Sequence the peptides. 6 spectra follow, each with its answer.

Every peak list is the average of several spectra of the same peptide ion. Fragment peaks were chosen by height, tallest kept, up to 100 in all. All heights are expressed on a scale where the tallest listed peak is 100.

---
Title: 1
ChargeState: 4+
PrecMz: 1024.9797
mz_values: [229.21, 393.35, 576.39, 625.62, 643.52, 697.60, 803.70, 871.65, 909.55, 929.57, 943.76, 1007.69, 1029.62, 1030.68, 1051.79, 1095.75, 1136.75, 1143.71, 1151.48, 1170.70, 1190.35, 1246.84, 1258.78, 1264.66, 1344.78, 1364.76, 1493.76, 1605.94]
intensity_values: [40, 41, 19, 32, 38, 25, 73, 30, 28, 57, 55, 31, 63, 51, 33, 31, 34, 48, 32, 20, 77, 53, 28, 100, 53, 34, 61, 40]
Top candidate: IYESDRLEEEVELLATSSM[Oxidation]HEFQSNNTGSYLDVFK, probable
Assigned peaks: 393.35: y_3; 803.70: b_13²⁺; 871.65: y_7; 943.76: y_16²⁺; 1029.62: y_9; 1030.68: y_9+i; 1143.71: y_10; 1190.35: y_21²⁺; 1246.84: y_22²⁺; 1264.66: b_10; 1344.78: y_12; 1605.94: b_13

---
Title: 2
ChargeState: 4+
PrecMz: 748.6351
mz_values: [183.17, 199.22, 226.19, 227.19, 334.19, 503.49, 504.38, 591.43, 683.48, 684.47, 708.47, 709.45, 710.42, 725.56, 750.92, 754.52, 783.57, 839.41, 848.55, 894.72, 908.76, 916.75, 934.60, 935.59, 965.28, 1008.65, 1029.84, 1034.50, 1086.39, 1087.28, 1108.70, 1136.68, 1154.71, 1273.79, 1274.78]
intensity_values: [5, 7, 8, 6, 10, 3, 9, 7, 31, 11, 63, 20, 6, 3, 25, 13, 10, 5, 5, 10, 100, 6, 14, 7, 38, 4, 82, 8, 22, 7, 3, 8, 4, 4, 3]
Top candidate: FPRPANVPEGAHVQWEIELLGFEMPK, probable
Assigned peaks: 226.19: y_2-H2O; 504.38: y_4; 683.48: b_6; 684.47: b_6+i; 708.47: y_6; 709.45: y_6+i; 750.92: b_14²⁺; 754.52: a_7; 908.76: b_16²⁺; 934.60: y_8; 935.59: y_8+i; 965.28: b_17²⁺; 1008.65: b_9; 1029.84: b_18²⁺; 1086.39: b_19²⁺; 1108.70: a_11; 1136.68: b_11; 1273.79: b_12; 1274.78: b_12+i

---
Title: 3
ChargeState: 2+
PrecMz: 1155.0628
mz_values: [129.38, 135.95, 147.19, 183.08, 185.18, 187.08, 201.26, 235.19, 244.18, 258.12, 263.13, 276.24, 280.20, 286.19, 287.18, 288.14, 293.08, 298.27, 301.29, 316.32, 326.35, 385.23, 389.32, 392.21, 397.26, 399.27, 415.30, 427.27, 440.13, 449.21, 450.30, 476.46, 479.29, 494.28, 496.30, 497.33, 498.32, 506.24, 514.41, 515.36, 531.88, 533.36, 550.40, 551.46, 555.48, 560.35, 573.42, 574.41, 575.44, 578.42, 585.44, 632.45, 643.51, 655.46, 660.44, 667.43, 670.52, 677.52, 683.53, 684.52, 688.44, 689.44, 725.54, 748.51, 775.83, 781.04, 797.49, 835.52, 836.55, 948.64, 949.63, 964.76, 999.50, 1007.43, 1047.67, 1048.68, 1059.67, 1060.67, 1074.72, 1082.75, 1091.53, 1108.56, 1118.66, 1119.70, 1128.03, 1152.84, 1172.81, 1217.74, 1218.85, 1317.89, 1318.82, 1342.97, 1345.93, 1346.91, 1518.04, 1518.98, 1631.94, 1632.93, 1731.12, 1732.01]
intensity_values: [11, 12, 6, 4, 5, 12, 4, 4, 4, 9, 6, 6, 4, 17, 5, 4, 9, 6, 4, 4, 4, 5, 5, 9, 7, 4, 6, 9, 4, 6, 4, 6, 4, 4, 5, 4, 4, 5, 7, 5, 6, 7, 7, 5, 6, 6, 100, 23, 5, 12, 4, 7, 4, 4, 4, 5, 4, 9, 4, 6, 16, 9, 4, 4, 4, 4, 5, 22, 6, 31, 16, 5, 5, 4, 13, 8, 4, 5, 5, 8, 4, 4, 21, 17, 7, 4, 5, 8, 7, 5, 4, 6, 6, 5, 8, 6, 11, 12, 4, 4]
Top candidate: GEVYEVN[Deamidated]GDQVAVIFDPSIEK, probable; GEVYEVNGDQ[Deamidated]VAVIFDPSIEK, outside chance
The peaks do not settle the modification site.
Assigned peaks under the best match: 147.19: y_1; 187.08: b_2; 258.12: a_3 or y_2-H2O; 276.24: y_2; 286.19: b_3; 389.32: y_3; 449.21: b_4; 476.46: y_4; 550.40: a_5; 555.48: y_5-H2O; 560.35: b_5-H2O; 573.42: y_5; 574.41: y_5+i; 578.42: b_5; 670.52: y_6-H2O; 677.52: b_6; 688.44: y_6; 689.44: y_6+i; 835.52: y_7; 836.55: y_7+i; 948.64: y_8; 949.63: y_8+i; 1047.67: y_9; 1048.68: y_9+i; 1118.66: y_10; 1119.70: y_10+i; 1217.74: y_11; 1218.85: y_11+i; 1345.93: y_12; 1346.91: y_12+i; 1632.93: y_15

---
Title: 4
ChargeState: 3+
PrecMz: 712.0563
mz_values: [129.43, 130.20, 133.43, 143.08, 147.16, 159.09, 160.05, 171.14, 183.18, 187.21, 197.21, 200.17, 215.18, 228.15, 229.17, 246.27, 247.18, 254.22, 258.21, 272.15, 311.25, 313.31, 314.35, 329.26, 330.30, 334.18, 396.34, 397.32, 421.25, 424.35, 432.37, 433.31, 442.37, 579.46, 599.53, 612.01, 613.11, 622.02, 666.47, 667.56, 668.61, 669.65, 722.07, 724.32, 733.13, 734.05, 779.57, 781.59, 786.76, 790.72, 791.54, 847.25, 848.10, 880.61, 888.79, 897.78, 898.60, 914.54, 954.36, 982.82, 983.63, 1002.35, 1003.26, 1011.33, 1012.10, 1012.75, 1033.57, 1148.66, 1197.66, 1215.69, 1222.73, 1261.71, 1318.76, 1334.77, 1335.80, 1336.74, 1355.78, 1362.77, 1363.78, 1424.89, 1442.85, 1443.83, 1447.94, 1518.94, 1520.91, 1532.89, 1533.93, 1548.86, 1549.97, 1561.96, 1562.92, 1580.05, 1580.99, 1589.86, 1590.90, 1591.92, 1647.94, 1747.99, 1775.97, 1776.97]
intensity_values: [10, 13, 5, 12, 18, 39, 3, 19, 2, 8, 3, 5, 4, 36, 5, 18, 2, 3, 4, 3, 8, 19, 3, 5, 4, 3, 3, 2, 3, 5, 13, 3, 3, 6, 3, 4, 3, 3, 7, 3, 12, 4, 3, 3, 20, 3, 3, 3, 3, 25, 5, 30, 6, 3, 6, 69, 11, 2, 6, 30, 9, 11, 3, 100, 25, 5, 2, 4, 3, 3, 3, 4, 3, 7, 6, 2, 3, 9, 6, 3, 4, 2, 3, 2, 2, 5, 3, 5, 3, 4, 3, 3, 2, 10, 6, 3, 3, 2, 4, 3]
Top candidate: IGGLTLDELGRETLSFWVK, secure
Assigned peaks: 130.20: y_1-NH3; 143.08: a_2; 147.16: y_1; 159.09: W immonium; 171.14: b_2; 200.17: a_3; 228.15: b_3; 246.27: y_2; 313.31: a_4; 424.35: b_5-H2O; 432.37: y_3; 433.31: y_3+i; 442.37: b_5; 579.46: y_4; 612.01: y_10²⁺; 666.47: y_5; 667.56: y_5+i; 668.61: y_11²⁺; 733.13: y_12²⁺; 779.57: y_6; 790.72: y_13²⁺; 847.25: y_14²⁺; 880.61: y_7; 897.78: y_15²⁺; 982.82: y_17²⁺; 1002.35: y_18-H2O²⁺; 1011.33: y_18²⁺; 1148.66: y_9-NH3; 1222.73: y_10; 1318.76: y_11-NH3; 1355.78: b_13; 1775.97: y_15-H2O

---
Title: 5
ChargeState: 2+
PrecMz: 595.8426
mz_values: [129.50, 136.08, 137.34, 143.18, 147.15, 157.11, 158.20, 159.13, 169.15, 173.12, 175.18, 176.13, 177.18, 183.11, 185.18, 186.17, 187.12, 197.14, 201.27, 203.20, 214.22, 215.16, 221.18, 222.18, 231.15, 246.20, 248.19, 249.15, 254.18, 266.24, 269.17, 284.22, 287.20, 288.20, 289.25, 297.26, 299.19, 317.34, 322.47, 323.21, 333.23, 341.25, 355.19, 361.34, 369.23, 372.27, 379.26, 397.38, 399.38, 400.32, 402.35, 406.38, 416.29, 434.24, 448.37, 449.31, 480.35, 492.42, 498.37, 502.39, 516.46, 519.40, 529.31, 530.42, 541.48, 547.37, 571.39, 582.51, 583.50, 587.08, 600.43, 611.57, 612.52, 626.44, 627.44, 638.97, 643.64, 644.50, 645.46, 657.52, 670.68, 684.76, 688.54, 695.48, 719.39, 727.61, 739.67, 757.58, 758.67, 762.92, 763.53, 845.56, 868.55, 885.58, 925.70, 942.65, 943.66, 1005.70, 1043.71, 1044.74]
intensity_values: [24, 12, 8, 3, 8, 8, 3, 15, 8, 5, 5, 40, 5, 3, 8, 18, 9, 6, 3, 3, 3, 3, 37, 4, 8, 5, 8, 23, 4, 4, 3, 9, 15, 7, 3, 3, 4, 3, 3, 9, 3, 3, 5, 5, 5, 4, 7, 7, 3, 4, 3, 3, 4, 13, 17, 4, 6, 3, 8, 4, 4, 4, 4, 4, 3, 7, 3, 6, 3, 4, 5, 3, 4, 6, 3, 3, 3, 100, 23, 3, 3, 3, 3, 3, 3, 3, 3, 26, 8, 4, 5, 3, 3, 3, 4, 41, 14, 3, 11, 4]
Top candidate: FTGQIPVSLTK, secure
Assigned peaks: 147.15: y_1; 221.18: a_2; 231.15: b_2-H2O or y_2-NH3; 248.19: y_2; 249.15: b_2; 361.34: y_3; 406.38: a_4; 416.29: b_4-H2O; 434.24: b_4; 448.37: y_4; 449.31: y_4+i; 529.31: b_5-H2O; 644.50: y_6; 645.46: y_6+i; 757.58: y_7; 758.67: y_7+i; 868.55: y_8-NH3; 885.58: y_8; 942.65: y_9; 943.66: b_9; 1043.71: y_10

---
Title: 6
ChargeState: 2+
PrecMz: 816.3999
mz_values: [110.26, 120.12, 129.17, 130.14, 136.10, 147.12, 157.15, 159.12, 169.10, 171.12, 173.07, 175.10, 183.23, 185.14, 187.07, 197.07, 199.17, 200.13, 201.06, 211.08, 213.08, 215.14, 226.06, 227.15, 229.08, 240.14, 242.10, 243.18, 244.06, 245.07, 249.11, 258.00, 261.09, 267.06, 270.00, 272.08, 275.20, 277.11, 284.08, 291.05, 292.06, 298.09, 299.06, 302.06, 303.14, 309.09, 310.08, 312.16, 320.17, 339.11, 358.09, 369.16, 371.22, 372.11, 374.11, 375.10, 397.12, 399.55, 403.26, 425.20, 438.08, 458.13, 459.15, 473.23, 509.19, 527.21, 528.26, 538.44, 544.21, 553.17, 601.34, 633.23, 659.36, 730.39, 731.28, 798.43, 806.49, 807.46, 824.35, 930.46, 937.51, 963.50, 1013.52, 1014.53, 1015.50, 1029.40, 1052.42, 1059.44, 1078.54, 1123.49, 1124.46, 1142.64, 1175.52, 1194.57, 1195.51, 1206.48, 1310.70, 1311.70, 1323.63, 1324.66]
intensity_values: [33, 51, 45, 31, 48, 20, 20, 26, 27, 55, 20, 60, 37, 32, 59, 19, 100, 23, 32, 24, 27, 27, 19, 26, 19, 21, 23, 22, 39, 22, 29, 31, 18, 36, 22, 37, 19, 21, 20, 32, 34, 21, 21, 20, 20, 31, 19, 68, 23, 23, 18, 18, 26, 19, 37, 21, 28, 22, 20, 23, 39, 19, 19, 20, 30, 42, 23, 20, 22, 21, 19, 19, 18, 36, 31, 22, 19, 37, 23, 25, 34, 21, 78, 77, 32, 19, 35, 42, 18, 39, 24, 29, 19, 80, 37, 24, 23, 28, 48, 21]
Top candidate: GNHEAADINALFGFR, secure
Assigned peaks: 120.12: F immonium; 175.10: y_1; 291.05: b_3-H2O; 292.06: b_3-NH3; 309.09: b_3; 438.08: b_4; 509.19: b_5; 527.21: y_9²⁺; 807.46: precursor-H2O²⁺; 824.35: y_7; 937.51: y_8; 1052.42: y_9; 1123.49: y_10; 1124.46: y_10+i; 1194.57: y_11; 1195.51: y_11+i; 1323.63: y_12; 1324.66: y_12+i

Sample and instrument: The sample material stems from Zea mays. Note that fragmentation was by HCD. The fragment scans are low resolution (about ±0.5 m/z).